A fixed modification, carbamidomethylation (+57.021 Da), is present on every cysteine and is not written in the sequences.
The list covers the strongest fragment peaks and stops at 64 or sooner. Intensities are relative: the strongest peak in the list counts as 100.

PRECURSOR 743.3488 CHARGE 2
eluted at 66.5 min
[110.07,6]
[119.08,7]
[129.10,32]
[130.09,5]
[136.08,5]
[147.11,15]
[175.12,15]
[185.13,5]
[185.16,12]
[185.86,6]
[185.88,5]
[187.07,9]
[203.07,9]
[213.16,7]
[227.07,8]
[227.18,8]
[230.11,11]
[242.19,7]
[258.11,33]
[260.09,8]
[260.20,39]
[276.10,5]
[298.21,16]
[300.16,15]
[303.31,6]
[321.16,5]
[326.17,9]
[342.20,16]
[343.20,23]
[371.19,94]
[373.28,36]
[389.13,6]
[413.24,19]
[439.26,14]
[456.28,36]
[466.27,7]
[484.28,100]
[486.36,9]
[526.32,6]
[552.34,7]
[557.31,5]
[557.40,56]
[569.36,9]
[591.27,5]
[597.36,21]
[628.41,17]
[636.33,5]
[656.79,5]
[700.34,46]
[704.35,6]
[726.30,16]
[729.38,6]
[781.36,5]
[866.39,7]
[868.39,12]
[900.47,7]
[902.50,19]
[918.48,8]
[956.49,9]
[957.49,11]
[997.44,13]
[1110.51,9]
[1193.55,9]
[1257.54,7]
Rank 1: QSKETFM[Oxidation]EENVK (confidence 45%) / ALLDGM[Oxidation]GSCLFER picked at isotope +1 (confidence 15%)
Peak assignments, assuming the first:
- y(1) +K, 147.11
- b(7), 868.39
- b(8) +E, 997.44
- y(1)-H2O, 129.10
- y(1)-NH3, 130.09
- y(3)-NH3, 343.20

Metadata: Peptides were generated by digestion with trypsin. The peptide ions were fragmented by HCD.